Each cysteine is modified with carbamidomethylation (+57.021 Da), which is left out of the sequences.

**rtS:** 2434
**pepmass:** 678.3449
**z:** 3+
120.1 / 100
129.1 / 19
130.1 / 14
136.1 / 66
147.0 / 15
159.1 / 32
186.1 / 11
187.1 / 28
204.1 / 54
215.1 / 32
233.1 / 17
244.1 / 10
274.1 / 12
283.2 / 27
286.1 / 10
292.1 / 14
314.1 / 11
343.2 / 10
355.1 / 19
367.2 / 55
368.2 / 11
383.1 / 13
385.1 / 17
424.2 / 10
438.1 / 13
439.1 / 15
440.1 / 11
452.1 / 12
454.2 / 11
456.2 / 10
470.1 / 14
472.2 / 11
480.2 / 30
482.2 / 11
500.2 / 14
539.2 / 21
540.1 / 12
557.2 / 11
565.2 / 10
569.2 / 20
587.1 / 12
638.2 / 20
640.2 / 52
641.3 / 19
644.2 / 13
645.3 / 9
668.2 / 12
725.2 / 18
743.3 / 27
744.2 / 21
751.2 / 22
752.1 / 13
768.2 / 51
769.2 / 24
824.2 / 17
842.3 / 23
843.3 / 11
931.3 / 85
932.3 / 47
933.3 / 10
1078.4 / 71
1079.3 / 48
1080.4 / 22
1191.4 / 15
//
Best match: VDVWSVGVIFYQCLYGK
How sure: 0.99
Alternative assignments: none close
PTMs: only the fixed ones; Molecular formula: C97H141N21O25S; Share of listed intensity explained: 68%; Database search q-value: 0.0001; Neutral mass: 2032.013 Da
Fragment ions: Imm-F 120.1, Imm-Y 136.1, y1 147.0, Imm-W 159.1, a2 or y2-NH3 187.1, y2 204.1, b2 215.1, a3 286.1, b3 314.1, y3 367.2, y3 iso1 368.2, a4 472.2, y4 480.2, b4-H2O 482.2, b4 500.2, b5-H2O 569.2, b5 587.1, y5 640.2, y5 iso1 641.3, b6-H2O 668.2, b7-H2O 725.2, b7 743.3, y6 768.2, y6 iso1 769.2, b8 842.3, b8 iso1 843.3, y7 931.3, y7 iso1 932.3, y8 1078.4, y8 iso1 1079.3, y9 1191.4

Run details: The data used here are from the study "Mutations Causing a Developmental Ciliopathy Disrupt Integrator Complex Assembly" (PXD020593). Organisms in this study: Drosophila melanogaster and Homo sapiens. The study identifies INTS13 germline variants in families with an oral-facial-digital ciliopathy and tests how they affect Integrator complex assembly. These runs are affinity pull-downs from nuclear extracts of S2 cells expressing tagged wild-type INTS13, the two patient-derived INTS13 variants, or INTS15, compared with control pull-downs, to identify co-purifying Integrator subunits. The sample: strain: S2. Digestion protease: trypsin. What were the spectra measured on? Orbitrap Fusion. The fragment scans are low resolution (about ±0.5 m/z).